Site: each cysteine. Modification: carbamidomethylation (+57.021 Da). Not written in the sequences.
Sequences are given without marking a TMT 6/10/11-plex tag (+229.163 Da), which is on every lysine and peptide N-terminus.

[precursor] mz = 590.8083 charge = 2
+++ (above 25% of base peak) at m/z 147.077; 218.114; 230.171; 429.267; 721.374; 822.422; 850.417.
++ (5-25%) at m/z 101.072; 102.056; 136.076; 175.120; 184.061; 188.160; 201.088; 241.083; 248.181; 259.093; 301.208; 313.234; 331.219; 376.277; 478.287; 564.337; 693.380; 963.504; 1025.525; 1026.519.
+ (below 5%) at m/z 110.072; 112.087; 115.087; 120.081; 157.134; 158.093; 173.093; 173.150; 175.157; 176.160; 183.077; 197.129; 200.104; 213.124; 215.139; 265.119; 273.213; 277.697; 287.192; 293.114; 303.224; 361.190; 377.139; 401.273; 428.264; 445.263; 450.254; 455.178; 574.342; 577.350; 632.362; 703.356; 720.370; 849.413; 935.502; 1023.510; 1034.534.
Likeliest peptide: AQYEEIAQ (98%)
Mass error: +3.9 ppm | Bond coverage: 6 of 7 | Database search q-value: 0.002 | Measured neutral mass: 1179.602 Da | Termini: one end was not made by the enzyme | Residues the ladder does not order: Y3-E4
Peaks accounted for:
147.08 y1
218.11 y2
301.21 b1
429.27 b2
721.37 b4
850.42 b5
963.50 b6
1034.53 b7
200.10 y2-H2O
201.09 y2-NH3
273.21 a1
401.27 a2
564.34 a3
693.38 a4
822.42 a5
935.50 a6
241.08 internal EE-H2O
259.09 internal EE
265.12 internal YE-CO
293.11 internal YE
101.07 immonium Q
102.06 immonium E
136.08 immonium Y
230.17 cleaved tag

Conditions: Source species: Mus musculus. The sample: material: pancreatic islets; extract: acyl-RAC palmitoylated protein enrichment. Protease: trypsin. Spectrometer: Q Exactive HF.